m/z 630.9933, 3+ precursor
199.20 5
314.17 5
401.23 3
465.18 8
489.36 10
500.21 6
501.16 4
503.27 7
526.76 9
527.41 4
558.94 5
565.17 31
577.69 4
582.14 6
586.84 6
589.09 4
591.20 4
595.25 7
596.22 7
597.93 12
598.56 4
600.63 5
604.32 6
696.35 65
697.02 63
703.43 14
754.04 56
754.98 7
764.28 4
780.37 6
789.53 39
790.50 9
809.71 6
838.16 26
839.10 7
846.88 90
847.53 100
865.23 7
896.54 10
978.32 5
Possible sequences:
1. VVDAN[Deamidated]SKVVITC[Carbamidomethyl]DEGKR: almost certain, 98%
Elemental formula: C78H135N23O29S
Calculated monoisotopic mass: 1889.9517 Da
Precursor error: +3.4 ppm
Bond coverage: 10 of 16
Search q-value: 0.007
From protein: Acetyl-coenzyme A synthetase 2 (ACS2, P52910)
Protein positions: 190-206
Organism: Saccharomyces cerevisiae
Residues the ladder does not order: S6-V9, E14-R17
Peaks accounted for: 199.20 b_2 | 314.17 b_3 | 489.36 y_4 | 500.21 b_5 | 526.76 y_14 3+ | 565.17 y_15 3+ | 597.93 y_16 3+ | 604.32 y_5 | 696.35 y_12 2+ | 754.04 y_13 2+ | 764.28 y_6 | 780.37 y_14-H2O 2+ | 789.53 y_14 2+ | 838.16 y_15-H2O 2+ or y_15-NH3 2+ | 846.88 y_15 2+ | 865.23 y_7 | 896.54 y_16 2+ | 978.32 y_8

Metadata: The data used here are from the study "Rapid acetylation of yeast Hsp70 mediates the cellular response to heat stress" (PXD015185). Source species: Saccharomyces cerevisiae. The digesting enzyme was trypsin. The fragment scans are low resolution (about ±0.5 m/z).